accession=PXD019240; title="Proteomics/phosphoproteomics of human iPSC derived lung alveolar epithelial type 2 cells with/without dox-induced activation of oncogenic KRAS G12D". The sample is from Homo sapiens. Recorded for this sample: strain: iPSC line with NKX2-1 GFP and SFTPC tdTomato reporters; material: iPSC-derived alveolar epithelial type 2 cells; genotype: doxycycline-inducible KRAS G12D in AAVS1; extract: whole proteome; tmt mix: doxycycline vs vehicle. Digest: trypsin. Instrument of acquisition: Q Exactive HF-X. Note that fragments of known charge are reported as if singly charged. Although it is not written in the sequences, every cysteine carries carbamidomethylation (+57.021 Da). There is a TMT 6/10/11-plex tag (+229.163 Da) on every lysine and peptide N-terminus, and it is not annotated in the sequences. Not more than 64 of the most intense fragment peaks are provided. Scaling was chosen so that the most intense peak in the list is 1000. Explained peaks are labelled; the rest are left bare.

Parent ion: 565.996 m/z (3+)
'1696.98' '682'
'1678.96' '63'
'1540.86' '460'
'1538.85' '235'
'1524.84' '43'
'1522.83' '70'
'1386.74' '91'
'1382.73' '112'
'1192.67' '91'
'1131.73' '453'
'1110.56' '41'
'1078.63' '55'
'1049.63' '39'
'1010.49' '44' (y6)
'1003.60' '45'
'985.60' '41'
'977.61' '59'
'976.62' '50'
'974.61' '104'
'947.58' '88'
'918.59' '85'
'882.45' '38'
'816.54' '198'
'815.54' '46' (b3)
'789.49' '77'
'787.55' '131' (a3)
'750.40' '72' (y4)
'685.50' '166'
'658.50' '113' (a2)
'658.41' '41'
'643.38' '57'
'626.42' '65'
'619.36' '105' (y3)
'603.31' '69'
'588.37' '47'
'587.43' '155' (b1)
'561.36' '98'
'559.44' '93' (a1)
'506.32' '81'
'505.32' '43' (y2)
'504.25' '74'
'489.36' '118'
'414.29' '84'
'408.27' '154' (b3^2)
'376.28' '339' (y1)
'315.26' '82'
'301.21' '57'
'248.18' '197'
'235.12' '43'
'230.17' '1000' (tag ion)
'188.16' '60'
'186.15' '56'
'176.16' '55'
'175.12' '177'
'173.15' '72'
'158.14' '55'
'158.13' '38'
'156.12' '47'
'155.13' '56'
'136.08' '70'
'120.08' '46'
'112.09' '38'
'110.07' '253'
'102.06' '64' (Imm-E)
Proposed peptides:
  KVEMMNEK, probability 99%
PTMs: only the fixed ones | Formula: C65[13C]12H133N14[15N]3O20S2 | Intensity explained: 30% | Bond coverage: 7 of 7 | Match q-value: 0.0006 | From protein: Cytoplasmic 60S subunit biogenesis factor ZNF622 (ZNF622, Q969S3) | Position in protein: 105-112 | Taxon: Homo sapiens | Order not fixed by the main ion series: none